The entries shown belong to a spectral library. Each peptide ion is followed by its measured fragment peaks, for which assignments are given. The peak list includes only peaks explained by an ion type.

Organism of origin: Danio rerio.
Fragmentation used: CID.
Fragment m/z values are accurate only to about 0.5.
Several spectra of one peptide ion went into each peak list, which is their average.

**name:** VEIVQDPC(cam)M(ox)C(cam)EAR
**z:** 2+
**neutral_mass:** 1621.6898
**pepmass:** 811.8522
413.4:0.09 <a4>
441.2:0.08 <b4>
535.2:0.05 <y4>
569.2:0.12 <b5>
591.8:0.23 <y9(2+)>
641.2:0.12 <y10(2+)>
682.2:0.08 <y5>
684.2:0.37 <b6>
697.8:0.58 <y11(2+)>
802.8:0.18 <precursor-H2O(2+)>
939.4:1.00 <y7>
940.4:0.38 <y7 13C>
1054.4:0.73 <y8>
1055.4:0.37 <y8 13C>
1182.6:0.17 <y9>
1281.6:0.20 <y10>
$$$$
Probability: 99%